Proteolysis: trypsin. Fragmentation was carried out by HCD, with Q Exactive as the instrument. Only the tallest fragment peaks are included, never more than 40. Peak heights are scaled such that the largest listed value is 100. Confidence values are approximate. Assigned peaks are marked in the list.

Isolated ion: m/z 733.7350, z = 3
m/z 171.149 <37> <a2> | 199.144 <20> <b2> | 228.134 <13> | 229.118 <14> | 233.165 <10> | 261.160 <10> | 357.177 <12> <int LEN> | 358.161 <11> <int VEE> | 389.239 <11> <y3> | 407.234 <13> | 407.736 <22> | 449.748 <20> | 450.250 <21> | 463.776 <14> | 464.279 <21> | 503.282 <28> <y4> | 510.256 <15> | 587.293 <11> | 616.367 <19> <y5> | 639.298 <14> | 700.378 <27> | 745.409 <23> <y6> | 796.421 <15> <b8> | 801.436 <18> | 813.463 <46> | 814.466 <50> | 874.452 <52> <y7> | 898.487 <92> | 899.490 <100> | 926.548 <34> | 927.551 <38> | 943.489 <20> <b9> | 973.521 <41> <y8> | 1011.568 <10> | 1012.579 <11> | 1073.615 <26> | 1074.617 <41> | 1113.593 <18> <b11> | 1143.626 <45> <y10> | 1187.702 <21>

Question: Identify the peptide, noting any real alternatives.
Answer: VVSGPLENFIGIVEEINLEK
Estimated probability: 0.99
Alternative assignments: none
Further peaks fit a co-eluting peptide: RFPDAILIFLLPPSLDELK, 3+, precursor 733.09. Ions: 587.293 = b5; 700.378 = b6; 801.436 = y7; 813.463 = b7; 898.487 = y8; 926.548 = b8; 1011.568 = y9; 1073.615 = b9